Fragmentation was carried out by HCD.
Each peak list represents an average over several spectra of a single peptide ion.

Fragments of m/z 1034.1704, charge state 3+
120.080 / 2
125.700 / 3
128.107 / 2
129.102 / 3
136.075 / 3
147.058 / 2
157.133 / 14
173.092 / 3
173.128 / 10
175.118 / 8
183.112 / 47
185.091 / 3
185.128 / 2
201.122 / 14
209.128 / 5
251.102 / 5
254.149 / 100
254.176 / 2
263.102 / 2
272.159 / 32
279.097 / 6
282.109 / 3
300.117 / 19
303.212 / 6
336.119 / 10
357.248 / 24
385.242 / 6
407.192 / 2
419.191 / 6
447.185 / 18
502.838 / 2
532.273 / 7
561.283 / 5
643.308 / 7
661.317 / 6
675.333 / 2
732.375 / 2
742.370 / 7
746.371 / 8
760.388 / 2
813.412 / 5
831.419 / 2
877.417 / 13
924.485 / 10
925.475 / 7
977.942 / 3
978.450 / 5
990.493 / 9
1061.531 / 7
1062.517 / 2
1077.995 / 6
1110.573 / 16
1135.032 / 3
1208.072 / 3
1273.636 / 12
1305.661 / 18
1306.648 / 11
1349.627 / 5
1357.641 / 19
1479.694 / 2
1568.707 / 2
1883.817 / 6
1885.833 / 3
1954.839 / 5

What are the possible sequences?
VTAIPSDFITVASTESC(+57.02)P(+15.99)FAIMANEEKR
How sure: high
Alternatives: -

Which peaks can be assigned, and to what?
120.080 immonium F
157.133 int AI-CO
173.092 int TA
173.128 a2
175.118 y1
183.112 b2-H2O
185.091 int PS
185.128 int AI
201.122 b2
254.149 b3-H2O
263.102 int DF
272.159 b3
282.109 int PSD-H2O
300.117 int PSD
303.212 y2
357.248 a4
385.242 b4
447.185 int PSDF
661.317 y11++
675.333 y5
746.371 y6
813.412 b8-H2O
831.419 b8
877.417 y7
990.493 y8
1061.531 y9
1062.517 y9 M+1
1349.627 y24-H2O++
1568.707 y13
1885.833 y16

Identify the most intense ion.
Ion b3-H2O is the peak at m/z 254.149: the first 3 residues (VTA), charge 1+ after loss of water.

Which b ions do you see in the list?
b2, b3, b4 and b8.